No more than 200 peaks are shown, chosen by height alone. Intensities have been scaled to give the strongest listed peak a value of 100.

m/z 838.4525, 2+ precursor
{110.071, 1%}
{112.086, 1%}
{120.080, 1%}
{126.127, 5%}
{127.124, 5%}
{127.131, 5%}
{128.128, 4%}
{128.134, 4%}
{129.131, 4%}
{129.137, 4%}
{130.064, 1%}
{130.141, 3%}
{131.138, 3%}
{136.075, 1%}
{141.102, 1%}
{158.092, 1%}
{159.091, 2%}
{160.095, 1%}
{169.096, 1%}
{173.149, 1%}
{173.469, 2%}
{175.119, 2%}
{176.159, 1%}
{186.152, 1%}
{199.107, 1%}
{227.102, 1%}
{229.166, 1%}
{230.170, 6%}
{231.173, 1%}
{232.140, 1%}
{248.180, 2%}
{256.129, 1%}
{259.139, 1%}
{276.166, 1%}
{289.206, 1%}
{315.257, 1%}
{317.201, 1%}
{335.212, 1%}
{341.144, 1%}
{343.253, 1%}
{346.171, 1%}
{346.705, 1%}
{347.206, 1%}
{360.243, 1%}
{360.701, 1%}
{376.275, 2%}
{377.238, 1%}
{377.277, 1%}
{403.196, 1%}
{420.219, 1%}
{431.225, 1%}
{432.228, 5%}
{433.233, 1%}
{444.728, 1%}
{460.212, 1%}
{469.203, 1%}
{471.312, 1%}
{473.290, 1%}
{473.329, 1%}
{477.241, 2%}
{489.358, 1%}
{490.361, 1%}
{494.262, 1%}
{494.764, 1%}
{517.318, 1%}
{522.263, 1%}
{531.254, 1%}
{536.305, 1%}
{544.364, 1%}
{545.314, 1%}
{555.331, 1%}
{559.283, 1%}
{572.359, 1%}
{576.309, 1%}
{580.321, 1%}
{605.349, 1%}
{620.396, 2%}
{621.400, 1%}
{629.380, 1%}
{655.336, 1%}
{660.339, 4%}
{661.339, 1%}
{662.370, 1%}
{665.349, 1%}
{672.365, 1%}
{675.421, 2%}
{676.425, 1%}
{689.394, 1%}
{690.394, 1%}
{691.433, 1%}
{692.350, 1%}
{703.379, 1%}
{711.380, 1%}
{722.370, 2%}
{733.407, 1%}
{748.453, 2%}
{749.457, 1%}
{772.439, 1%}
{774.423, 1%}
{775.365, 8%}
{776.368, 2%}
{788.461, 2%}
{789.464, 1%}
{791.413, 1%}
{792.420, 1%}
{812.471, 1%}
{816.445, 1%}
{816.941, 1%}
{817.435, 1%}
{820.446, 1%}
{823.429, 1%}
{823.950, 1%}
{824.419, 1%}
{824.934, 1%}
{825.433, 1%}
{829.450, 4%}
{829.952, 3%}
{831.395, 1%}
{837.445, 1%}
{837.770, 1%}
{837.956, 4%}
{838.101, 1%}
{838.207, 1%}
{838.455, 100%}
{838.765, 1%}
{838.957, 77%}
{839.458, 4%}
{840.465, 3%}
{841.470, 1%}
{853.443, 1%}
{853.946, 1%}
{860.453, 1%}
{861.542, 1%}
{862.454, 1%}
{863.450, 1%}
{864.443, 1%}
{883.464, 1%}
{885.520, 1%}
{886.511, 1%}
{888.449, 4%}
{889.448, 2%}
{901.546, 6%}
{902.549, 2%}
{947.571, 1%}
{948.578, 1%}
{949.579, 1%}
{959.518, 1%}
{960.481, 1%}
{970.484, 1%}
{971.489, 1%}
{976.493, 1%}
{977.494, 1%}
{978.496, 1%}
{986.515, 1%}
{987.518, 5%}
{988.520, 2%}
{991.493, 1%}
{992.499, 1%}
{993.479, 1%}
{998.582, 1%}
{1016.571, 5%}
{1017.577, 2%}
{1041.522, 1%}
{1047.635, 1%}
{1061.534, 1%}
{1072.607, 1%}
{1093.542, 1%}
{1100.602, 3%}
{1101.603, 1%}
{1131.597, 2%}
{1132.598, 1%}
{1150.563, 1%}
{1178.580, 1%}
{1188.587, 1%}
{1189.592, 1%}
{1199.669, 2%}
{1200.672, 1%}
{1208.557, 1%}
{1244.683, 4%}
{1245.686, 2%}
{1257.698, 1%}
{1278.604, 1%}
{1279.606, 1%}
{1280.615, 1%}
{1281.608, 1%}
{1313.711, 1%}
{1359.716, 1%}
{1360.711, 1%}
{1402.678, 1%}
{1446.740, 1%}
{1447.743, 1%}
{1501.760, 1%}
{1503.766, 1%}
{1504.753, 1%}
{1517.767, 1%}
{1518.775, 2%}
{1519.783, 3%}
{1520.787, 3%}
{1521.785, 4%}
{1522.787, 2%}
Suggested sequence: (tmt)-SDIDDIVLVGGSTR
Reliability: almost certain
Theoretical neutral mass: 1674.8991 Da
Bonds covered: 13 of 13
Protein: Endoplasmic reticulum chaperone BiP (CTHT_0044200, G0S916)
Residues: 364-377
Taxon: Chaetomium thermophilum
Precursor neutral mass: 1674.890 Da
Fragment ions: {"838.455": "precursor^2", "838.957": "precursor^2 iso1", "775.365": "b5", "230.170": "whole tag", "901.546": "y9", "432.228": "b2", "987.518": "b7", "127.131": "reporter", "127.124": "reporter", "1016.571": "y10", "126.127": "reporter", "829.450": "precursor-H2O^2", "888.449": "b6", "660.339": "b4", "128.128": "reporter", "839.458": "precursor^2 iso2", "1244.683": "y12", "129.137": "reporter", "128.134": "reporter", "129.131": "reporter", "1100.602": "b8", "130.141": "reporter", "829.952": "precursor-H2O^2 iso1", "131.138": "reporter", "902.549": "y9 iso1", "1017.577": "y10 iso1", "175.119": "y1", "1245.686": "y12 iso1", "1131.597": "y11", "776.368": "b5 iso1", "988.520": "b7 iso1", "1199.669": "b9", "477.241": "y5", "788.461": "y8", "1101.603": "b8 iso1", "1359.716": "y13", "689.394": "y7", "317.201": "b1", "576.309": "y6", "545.314": "b3", "460.212": "y5-NH3", "1132.598": "y11 iso1", "661.339": "b4 iso1", "1200.672": "b9 iso1", "433.233": "b2 iso1", "1360.711": "y13 iso1", "158.092": "y1-NH3", "259.139": "y2-NH3", "789.464": "y8 iso1", "231.173": "whole tag iso1", "289.206": "a1", "559.283": "y6-NH3", "672.365": "y7-NH3", "690.394": "y7 iso1", "1072.607": "a8", "346.171": "y3-NH3", "517.318": "a3", "959.518": "a7", "1313.711": "b11", "860.453": "a6", "403.196": "y4-NH3", "112.086": "R-NH3 immonium", "420.219": "y4", "276.166": "y2"}
Probably mixed in: (tmt)-AATVSDDATM(ox)C(cam)FLHGAPFK(tmt) (3+, m/z 838.42): y1 376.275, b3 473.290, b4 572.359, y3 620.396, y4 691.433, y5 748.453, b6 774.423, b7 889.448, b8 960.481, b9 1061.534, b10 1208.557

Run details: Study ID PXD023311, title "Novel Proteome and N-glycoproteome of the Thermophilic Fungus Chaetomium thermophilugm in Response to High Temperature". Taxonomy: Thermochaetoides thermophila. Experimental condition: strain: CGMCC 3.17990; material: mycelium; medium: CCM medium; time: 3 days growth; temperature: 30, 50 and 55 °C mixed in one TMT set; fraction: 9. Peptides were produced with trypsin as the protease. How were the spectra acquired? On Q Exactive Plus, using HCD.